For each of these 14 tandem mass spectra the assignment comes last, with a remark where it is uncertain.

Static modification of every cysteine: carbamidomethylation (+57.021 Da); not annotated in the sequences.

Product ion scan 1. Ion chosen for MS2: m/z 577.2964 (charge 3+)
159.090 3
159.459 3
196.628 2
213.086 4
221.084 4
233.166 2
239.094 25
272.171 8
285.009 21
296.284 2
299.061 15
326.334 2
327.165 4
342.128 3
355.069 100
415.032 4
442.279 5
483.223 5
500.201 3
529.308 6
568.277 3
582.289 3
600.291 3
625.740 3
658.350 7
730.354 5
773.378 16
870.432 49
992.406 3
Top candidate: EGSVQVFLPDESAVPR (confidence 90%)
Calculated monoisotopic mass: 1728.8683 Da | Bond coverage: 7 of 15
Peak annotations:
159.090 3 n/a
159.459 3 n/a
196.628 2 n/a
213.086 4 n/a
221.084 4 n/a
233.166 2 n/a
239.094 25 n/a
272.171 8 y2
285.009 21 n/a
296.284 2 n/a
299.061 15 n/a
326.334 2 n/a
327.165 4 n/a
342.128 3 internal PDE
355.069 100 n/a
415.032 4 n/a
442.279 5 y4
483.223 5 b5-H2O
500.201 3 internal PDESA
529.308 6 y5
568.277 3 n/a
582.289 3 b6-H2O
600.291 3 b6
625.740 3 n/a
658.350 7 y6
730.354 5 n/a
773.378 16 y7
870.432 49 y8
992.406 3 n/a

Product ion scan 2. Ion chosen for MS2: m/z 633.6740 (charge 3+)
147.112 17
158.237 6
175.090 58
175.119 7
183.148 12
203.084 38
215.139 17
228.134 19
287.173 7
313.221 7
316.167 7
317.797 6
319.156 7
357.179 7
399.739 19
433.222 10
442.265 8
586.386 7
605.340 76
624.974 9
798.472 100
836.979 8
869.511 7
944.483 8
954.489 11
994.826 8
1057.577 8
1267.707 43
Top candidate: MAITSQPILMSHDTIIK (confidence 90%)
Calculated monoisotopic mass: 1898.0005 Da | Bond coverage: 6 of 16
Peak annotations:
147.112 17 y1
158.237 6 n/a
175.090 58 a2
175.119 7 n/a
183.148 12 n/a
203.084 38 b2
215.139 17 n/a
228.134 19 n/a
287.173 7 n/a
313.221 7 n/a
316.167 7 b3
317.797 6 n/a
319.156 7 n/a
357.179 7 n/a
399.739 19 n/a
433.222 10 n/a
442.265 8 n/a
586.386 7 n/a
605.340 76 n/a
624.974 9 n/a
798.472 100 n/a
836.979 8 n/a
869.511 7 n/a
944.483 8 y8
954.489 11 n/a
994.826 8 n/a
1057.577 8 y9
1267.707 43 y11

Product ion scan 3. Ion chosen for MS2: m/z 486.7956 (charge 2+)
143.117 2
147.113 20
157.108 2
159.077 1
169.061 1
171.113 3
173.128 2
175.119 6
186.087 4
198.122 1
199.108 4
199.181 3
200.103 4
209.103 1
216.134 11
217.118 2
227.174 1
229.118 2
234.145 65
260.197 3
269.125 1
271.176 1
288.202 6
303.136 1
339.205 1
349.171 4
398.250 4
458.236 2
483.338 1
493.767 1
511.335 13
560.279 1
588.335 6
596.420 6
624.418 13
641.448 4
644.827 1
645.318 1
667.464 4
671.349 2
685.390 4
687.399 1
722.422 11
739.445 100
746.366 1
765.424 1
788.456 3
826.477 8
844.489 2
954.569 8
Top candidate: RQLLLDSK (confidence 99%)
Calculated monoisotopic mass: 971.5764 Da | Bond coverage: 5 of 7
Peak annotations:
143.117 2 n/a
147.113 20 y1
157.108 2 n/a
159.077 1 n/a
169.061 1 n/a
171.113 3 n/a
173.128 2 n/a
175.119 6 n/a
186.087 4 n/a
198.122 1 n/a
199.108 4 n/a
199.181 3 internal LL-CO
200.103 4 n/a
209.103 1 n/a
216.134 11 y2-H2O
217.118 2 y2-NH3
227.174 1 internal LL
229.118 2 internal LD
234.145 65 y2
260.197 3 n/a
269.125 1 n/a
271.176 1 n/a
288.202 6 n/a
303.136 1 n/a
339.205 1 n/a
349.171 4 y3
398.250 4 b3
458.236 2 n/a
483.338 1 a4
493.767 1 n/a
511.335 13 b4
560.279 1 n/a
588.335 6 n/a
596.420 6 a5
624.418 13 b5
641.448 4 n/a
644.827 1 n/a
645.318 1 n/a
667.464 4 n/a
671.349 2 n/a
685.390 4 n/a
687.399 1 n/a
722.422 11 b6-NH3
739.445 100 b6
746.366 1 n/a
765.424 1 n/a
788.456 3 n/a
826.477 8 b7
844.489 2 n/a
954.569 8 n/a

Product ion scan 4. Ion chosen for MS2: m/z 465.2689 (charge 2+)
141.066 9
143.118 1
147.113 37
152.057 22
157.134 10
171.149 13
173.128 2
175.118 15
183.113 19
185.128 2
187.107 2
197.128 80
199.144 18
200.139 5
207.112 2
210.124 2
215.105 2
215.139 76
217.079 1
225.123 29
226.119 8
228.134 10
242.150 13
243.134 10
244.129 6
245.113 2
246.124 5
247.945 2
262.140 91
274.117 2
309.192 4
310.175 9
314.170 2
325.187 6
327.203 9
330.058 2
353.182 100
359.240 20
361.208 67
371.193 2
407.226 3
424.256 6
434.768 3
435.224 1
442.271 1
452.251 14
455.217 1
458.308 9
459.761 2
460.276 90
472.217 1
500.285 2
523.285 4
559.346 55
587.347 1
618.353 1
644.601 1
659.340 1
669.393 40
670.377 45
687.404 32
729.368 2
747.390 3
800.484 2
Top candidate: ELQVVVDK (confidence 99%)
Calculated monoisotopic mass: 928.5229 Da | Bond coverage: 7 of 7
Peak annotations:
141.066 9 n/a
143.118 1 n/a
147.113 37 y1
152.057 22 n/a
157.134 10 n/a
171.149 13 internal VV-CO
173.128 2 n/a
175.118 15 n/a
183.113 19 n/a
185.128 2 n/a
187.107 2 n/a
197.128 80 n/a
199.144 18 internal VV
200.139 5 internal QV-CO
207.112 2 n/a
210.124 2 n/a
215.105 2 n/a
215.139 76 a2
217.079 1 n/a
225.123 29 b2-H2O
226.119 8 n/a
228.134 10 internal QV
242.150 13 internal LQ
243.134 10 b2
244.129 6 y2-H2O
245.113 2 y2-NH3
246.124 5 n/a
247.945 2 n/a
262.140 91 y2
274.117 2 n/a
309.192 4 n/a
310.175 9 n/a
314.170 2 internal VVD
325.187 6 n/a
327.203 9 internal QVV
330.058 2 n/a
353.182 100 b3-H2O
359.240 20 n/a
361.208 67 y3
371.193 2 b3
407.226 3 n/a
424.256 6 n/a
434.768 3 n/a
435.224 1 n/a
442.271 1 y4-H2O
452.251 14 b4-H2O
455.217 1 n/a
458.308 9 n/a
459.761 2 n/a
460.276 90 y4
472.217 1 n/a
500.285 2 n/a
523.285 4 n/a
559.346 55 y5
587.347 1 n/a
618.353 1 n/a
644.601 1 n/a
659.340 1 n/a
669.393 40 y6-H2O
670.377 45 y6-NH3
687.404 32 y6
729.368 2 n/a
747.390 3 n/a
800.484 2 y7

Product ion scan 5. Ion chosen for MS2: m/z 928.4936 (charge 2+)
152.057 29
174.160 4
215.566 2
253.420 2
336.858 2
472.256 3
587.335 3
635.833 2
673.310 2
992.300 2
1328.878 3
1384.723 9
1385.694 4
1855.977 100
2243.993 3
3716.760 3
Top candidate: IPFNPNSLDLGTPELTK (confidence 60%)
Peak annotations:
152.057 29 n/a
174.160 4 n/a
215.566 2 n/a
253.420 2 n/a
336.858 2 n/a
472.256 3 b4
587.335 3 y5
635.833 2 y12-NH3²⁺
673.310 2 n/a
992.300 2 n/a
1328.878 3 n/a
1384.723 9 y13
1385.694 4 n/a
1855.977 100 parent
2243.993 3 n/a
3716.760 3 n/a

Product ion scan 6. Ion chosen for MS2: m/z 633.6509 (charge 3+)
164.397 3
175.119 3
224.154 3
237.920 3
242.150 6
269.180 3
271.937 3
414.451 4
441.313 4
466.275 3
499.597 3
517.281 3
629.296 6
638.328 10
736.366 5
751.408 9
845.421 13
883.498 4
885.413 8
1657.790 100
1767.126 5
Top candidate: LQWTLFEAETYGERR (confidence 90%)
Calculated monoisotopic mass: 1897.9323 Da | Bond coverage: 5 of 14
Peak annotations:
164.397 3 n/a
175.119 3 y1
224.154 3 n/a
237.920 3 n/a
242.150 6 b2
269.180 3 n/a
271.937 3 n/a
414.451 4 n/a
441.313 4 n/a
466.275 3 n/a
499.597 3 n/a
517.281 3 y4
629.296 6 y10²⁺
638.328 10 n/a
736.366 5 y12²⁺
751.408 9 n/a
845.421 13 n/a
883.498 4 n/a
885.413 8 n/a
1657.790 100 y13
1767.126 5 n/a

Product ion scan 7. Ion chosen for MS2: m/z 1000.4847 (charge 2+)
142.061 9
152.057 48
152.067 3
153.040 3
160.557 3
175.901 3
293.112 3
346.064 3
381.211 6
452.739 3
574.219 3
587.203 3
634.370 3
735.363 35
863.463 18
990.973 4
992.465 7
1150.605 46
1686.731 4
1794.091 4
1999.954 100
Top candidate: YGSDAENISTVKPEQYAK (confidence 60%)
Peak annotations:
142.061 9 n/a
152.057 48 n/a
152.067 3 n/a
153.040 3 n/a
160.557 3 n/a
175.901 3 n/a
293.112 3 n/a
346.064 3 n/a
381.211 6 y3
452.739 3 n/a
574.219 3 n/a
587.203 3 n/a
634.370 3 n/a
735.363 35 y6
863.463 18 y7
990.973 4 n/a
992.465 7 n/a
1150.605 46 y10
1686.731 4 n/a
1794.091 4 n/a
1999.954 100 parent

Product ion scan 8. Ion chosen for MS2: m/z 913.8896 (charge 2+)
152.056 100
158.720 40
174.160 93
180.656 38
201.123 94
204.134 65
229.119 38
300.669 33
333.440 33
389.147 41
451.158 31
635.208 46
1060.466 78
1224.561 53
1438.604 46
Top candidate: DLCSQYGYNDYLMGK (confidence 90%)
Calculated monoisotopic mass: 1825.7651 Da | Bond coverage: 4 of 14
Peak annotations:
152.056 100 n/a
158.720 40 n/a
174.160 93 n/a
180.656 38 n/a
201.123 94 a2
204.134 65 y2
229.119 38 b2
300.669 33 n/a
333.440 33 n/a
389.147 41 b3
451.158 31 n/a
635.208 46 n/a
1060.466 78 y9
1224.561 53 n/a
1438.604 46 y12

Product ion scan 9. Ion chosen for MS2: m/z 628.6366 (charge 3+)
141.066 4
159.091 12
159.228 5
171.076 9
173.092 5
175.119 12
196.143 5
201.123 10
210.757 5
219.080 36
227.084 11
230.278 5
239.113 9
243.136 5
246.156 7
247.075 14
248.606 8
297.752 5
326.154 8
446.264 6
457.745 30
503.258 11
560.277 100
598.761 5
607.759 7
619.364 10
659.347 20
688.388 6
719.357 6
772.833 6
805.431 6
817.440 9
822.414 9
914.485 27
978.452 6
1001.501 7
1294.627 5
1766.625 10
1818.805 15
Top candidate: DMVTSSYVSPELEALDK (confidence 90%)
Calculated monoisotopic mass: 1882.8870 Da | Bond coverage: 7 of 16
Peak annotations:
141.066 4 n/a
159.091 12 n/a
159.228 5 n/a
171.076 9 n/a
173.092 5 n/a
175.119 12 n/a
196.143 5 n/a
201.123 10 n/a
210.757 5 n/a
219.080 36 a2
227.084 11 n/a
230.278 5 n/a
239.113 9 n/a
243.136 5 n/a
246.156 7 n/a
247.075 14 b2
248.606 8 n/a
297.752 5 n/a
326.154 8 n/a
446.264 6 y4
457.745 30 y8²⁺
503.258 11 n/a
560.277 100 n/a
598.761 5 n/a
607.759 7 n/a
619.364 10 n/a
659.347 20 n/a
688.388 6 y6
719.357 6 y13²⁺
772.833 6 n/a
805.431 6 n/a
817.440 9 y7
822.414 9 n/a
914.485 27 y8
978.452 6 n/a
1001.501 7 y9
1294.627 5 n/a
1766.625 10 n/a
1818.805 15 n/a

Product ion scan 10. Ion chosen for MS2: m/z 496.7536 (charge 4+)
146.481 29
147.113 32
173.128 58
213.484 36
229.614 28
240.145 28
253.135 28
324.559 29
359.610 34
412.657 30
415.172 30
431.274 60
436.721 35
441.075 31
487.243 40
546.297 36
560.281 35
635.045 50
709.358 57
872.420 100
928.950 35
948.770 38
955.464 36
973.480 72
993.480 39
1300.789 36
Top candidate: GVEAHFGSLLTYYDQRK (confidence 90%)
Calculated monoisotopic mass: 1982.9850 Da | Bond coverage: 6 of 16
Peak annotations:
146.481 29 n/a
147.113 32 y1
173.128 58 n/a
213.484 36 n/a
229.614 28 n/a
240.145 28 n/a
253.135 28 n/a
324.559 29 n/a
359.610 34 n/a
412.657 30 n/a
415.172 30 n/a
431.274 60 y3
436.721 35 y6²⁺
441.075 31 n/a
487.243 40 y7²⁺
546.297 36 y4
560.281 35 n/a
635.045 50 n/a
709.358 57 y5
872.420 100 y6
928.950 35 n/a
948.770 38 n/a
955.464 36 y7-H2O
973.480 72 y7
993.480 39 n/a
1300.789 36 n/a

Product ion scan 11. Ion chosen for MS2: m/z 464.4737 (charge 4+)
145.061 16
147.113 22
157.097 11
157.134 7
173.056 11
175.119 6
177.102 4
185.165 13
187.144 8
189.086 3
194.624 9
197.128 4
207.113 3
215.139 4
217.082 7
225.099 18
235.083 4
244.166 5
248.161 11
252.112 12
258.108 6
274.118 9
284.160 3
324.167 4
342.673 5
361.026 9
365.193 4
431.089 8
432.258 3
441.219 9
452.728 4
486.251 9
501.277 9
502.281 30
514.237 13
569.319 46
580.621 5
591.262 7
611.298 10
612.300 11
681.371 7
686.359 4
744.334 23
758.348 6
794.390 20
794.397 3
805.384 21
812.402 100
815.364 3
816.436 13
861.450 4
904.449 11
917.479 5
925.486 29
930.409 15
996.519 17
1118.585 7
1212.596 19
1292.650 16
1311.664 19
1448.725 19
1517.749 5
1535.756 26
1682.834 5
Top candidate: DGFSHVSEAIGADHREK (confidence 99%)
Calculated monoisotopic mass: 1853.8656 Da | Bond coverage: 13 of 16
Peak annotations:
145.061 16 a2
147.113 22 y1
157.097 11 n/a
157.134 7 n/a
173.056 11 b2
175.119 6 n/a
177.102 4 n/a
185.165 13 n/a
187.144 8 n/a
189.086 3 internal SE-CO
194.624 9 n/a
197.128 4 n/a
207.113 3 n/a
215.139 4 n/a
217.082 7 internal SE
225.099 18 internal SH
235.083 4 n/a
244.166 5 n/a
248.161 11 n/a
252.112 12 n/a
258.108 6 n/a
274.118 9 n/a
284.160 3 n/a
324.167 4 internal SHV
342.673 5 y5²⁺
361.026 9 n/a
365.193 4 n/a
431.089 8 n/a
432.258 3 y3
441.219 9 n/a
452.728 4 n/a
486.251 9 n/a
501.277 9 n/a
502.281 30 n/a
514.237 13 n/a
569.319 46 y4
580.621 5 y16³⁺
591.262 7 n/a
611.298 10 n/a
612.300 11 n/a
681.371 7 n/a
686.359 4 n/a
744.334 23 n/a
758.348 6 n/a
794.390 20 y7-H2O
794.397 3 n/a
805.384 21 n/a
812.402 100 y7
815.364 3 n/a
816.436 13 n/a
861.450 4 n/a
904.449 11 n/a
917.479 5 n/a
925.486 29 y8
930.409 15 n/a
996.519 17 y9
1118.585 7 n/a
1212.596 19 y11
1292.650 16 n/a
1311.664 19 y12
1448.725 19 y13
1517.749 5 y14-H2O
1535.756 26 y14
1682.834 5 y15

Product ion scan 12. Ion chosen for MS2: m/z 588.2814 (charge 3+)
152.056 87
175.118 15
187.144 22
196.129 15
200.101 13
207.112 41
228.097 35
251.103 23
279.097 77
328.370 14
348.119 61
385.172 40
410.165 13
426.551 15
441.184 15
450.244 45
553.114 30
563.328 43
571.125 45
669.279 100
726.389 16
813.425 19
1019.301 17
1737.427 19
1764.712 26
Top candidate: FSELDTEQSYIFQR (confidence 90%)
Calculated monoisotopic mass: 1761.8210 Da | Bond coverage: 5 of 13
Peak annotations:
152.056 87 n/a
175.118 15 y1
187.144 22 n/a
196.129 15 n/a
200.101 13 n/a
207.112 41 a2
228.097 35 n/a
251.103 23 n/a
279.097 77 n/a
328.370 14 n/a
348.119 61 n/a
385.172 40 n/a
410.165 13 n/a
426.551 15 n/a
441.184 15 n/a
450.244 45 y3
553.114 30 n/a
563.328 43 y4
571.125 45 n/a
669.279 100 n/a
726.389 16 y5
813.425 19 y6
1019.301 17 n/a
1737.427 19 n/a
1764.712 26 n/a

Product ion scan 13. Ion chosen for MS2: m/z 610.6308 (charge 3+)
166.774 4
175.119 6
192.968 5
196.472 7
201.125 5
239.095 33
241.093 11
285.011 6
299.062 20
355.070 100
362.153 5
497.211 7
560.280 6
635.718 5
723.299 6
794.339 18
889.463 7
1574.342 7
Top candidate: (-17.03)-QRNDPEAFPSTTAERK (confidence 90%)
Calculated monoisotopic mass: 1828.8704 Da | Bond coverage: 4 of 15
Peak annotations:
166.774 4 n/a
175.119 6 n/a
192.968 5 n/a
196.472 7 n/a
201.125 5 n/a
239.095 33 n/a
241.093 11 n/a
285.011 6 n/a
299.062 20 n/a
355.070 100 n/a
362.153 5 b6²⁺
497.211 7 b4
560.280 6 n/a
635.718 5 n/a
723.299 6 b6
794.339 18 b7
889.463 7 y8
1574.342 7 n/a

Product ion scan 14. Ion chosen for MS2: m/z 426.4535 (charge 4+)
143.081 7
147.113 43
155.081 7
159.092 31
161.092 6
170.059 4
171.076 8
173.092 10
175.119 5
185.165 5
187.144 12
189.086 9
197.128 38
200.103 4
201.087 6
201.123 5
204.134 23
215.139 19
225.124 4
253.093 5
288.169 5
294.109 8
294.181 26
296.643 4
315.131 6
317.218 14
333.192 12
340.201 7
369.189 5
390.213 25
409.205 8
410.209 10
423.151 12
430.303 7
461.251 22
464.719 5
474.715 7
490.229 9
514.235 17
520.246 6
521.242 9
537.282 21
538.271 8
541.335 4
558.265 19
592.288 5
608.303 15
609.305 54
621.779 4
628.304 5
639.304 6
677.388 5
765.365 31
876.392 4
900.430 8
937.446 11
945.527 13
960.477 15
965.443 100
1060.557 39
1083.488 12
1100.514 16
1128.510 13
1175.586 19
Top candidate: AEHDLRENYNAGWK (confidence 99%)
Calculated monoisotopic mass: 1701.7859 Da | Bond coverage: 7 of 13
Peak annotations:
143.081 7 n/a
147.113 43 y1
155.081 7 n/a
159.092 31 imm. W
161.092 6 n/a
170.059 4 n/a
171.076 8 n/a
173.092 10 a2
175.119 5 n/a
185.165 5 n/a
187.144 12 n/a
189.086 9 n/a
197.128 38 n/a
200.103 4 n/a
201.087 6 b2
201.123 5 n/a
204.134 23 n/a
215.139 19 n/a
225.124 4 n/a
253.093 5 n/a
288.169 5 n/a
294.109 8 n/a
294.181 26 n/a
296.643 4 n/a
315.131 6 n/a
317.218 14 n/a
333.192 12 y2
340.201 7 n/a
369.189 5 n/a
390.213 25 y3
409.205 8 n/a
410.209 10 n/a
423.151 12 n/a
430.303 7 n/a
461.251 22 y4
464.719 5 n/a
474.715 7 b8-NH3²⁺
490.229 9 n/a
514.235 17 n/a
520.246 6 n/a
521.242 9 n/a
537.282 21 n/a
538.271 8 n/a
541.335 4 n/a
558.265 19 y5-NH3
592.288 5 n/a
608.303 15 n/a
609.305 54 n/a
621.779 4 b10²⁺
628.304 5 n/a
639.304 6 n/a
677.388 5 n/a
765.365 31 n/a
876.392 4 n/a
900.430 8 n/a
937.446 11 a8
945.527 13 n/a
960.477 15 n/a
965.443 100 b8
1060.557 39 n/a
1083.488 12 n/a
1100.514 16 a9
1128.510 13 b9
1175.586 19 n/a

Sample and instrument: Source species: Caenorhabditis elegans. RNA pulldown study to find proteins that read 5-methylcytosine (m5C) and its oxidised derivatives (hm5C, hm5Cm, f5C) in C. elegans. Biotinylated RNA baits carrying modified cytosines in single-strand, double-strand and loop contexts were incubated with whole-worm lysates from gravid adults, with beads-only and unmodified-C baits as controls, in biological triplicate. Enzymatic digestion was performed using trypsin. Instrument: Q Exactive. Where isotope peaks gave a fragment's charge, it was converted to its singly charged m/z.